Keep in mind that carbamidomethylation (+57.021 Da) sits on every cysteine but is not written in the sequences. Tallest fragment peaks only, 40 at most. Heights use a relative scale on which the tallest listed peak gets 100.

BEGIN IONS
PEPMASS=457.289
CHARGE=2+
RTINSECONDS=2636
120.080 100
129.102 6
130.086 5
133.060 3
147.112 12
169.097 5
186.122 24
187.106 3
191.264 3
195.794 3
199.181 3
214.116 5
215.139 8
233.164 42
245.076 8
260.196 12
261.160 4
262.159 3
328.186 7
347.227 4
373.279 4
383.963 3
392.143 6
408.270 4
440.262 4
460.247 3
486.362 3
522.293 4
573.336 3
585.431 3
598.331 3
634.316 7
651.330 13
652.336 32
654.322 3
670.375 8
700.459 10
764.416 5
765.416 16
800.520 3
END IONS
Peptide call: NVDVLLLK (0.99)
Mods: none
Elemental formula: C42H76N10O12
Cleavages seen: 6 of 7
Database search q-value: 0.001
Neutral mass: 912.563 Da
Identified fragments: y1-H2O = 129.102 | y1-NH3 = 130.086 | y1 = 147.112 | a2 = 186.122 | b2 = 214.116 | y2 = 260.196 | y3 = 373.279 | y4 = 486.362 | y5 = 585.431 | y6 = 700.459

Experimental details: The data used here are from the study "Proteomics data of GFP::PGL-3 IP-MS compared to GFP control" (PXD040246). Source species: Caenorhabditis elegans. Sample details: material: embryos; treatment: heat stress (26 °C); extract: GFP-Trap immunoprecipitation. Protein cleavage by trypsin. Acquisition: HCD on Orbitrap Exploris 480.